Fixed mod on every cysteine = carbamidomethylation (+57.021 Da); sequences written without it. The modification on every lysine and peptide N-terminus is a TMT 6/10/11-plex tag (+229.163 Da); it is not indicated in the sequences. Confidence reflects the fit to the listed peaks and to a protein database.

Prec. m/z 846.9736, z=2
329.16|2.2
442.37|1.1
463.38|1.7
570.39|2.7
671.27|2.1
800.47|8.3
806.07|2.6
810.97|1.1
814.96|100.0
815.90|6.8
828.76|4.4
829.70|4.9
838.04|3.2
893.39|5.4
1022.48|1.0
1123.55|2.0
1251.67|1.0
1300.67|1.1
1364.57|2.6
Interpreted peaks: 463.38 (y2) | 893.39 (y5) | 1022.48 (y6) | 1123.55 (y7) | 1364.57 (y9) | 329.16 (b1) | 442.37 (b2) | 570.39 (b3) | 671.27 (b4) | 800.47 (b5) | 1300.67 (b9-17) | 838.04 (prec-18(2+))
Best match: VLQTEPWM[Oxidation]SK, probability 99%
Mods: oxidation on M8
Calculated monoisotopic mass: 1691.9322 Da
Backbone bonds with an ion: 6 of 9
From protein: Biotin--protein ligase (BPL1, P48445)
Position in protein: 40-49
Observed mass: 1691.933 Da
Order not fixed by the main ion series: P6-M8, S9-K10

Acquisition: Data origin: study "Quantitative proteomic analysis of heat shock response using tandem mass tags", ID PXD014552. The sample material stems from Saccharomyces cerevisiae. Yeast proteome changes during the heat shock response were quantified with TMT 2-plex labelling to assess the precision of peptide-level quantitation using multinotch MS3. Each labelled mix combines two conditions, was fractionated by basic-pH reversed-phase chromatography, and was analysed as a series of fractions; three such experiments were run. The sample: run type: fraction series; method: TMT 2-plex, multinotch SPS-MS3, Orbitrap Fusion; fraction: super-fraction 12. The fragment scans are low resolution (about ±0.5 m/z).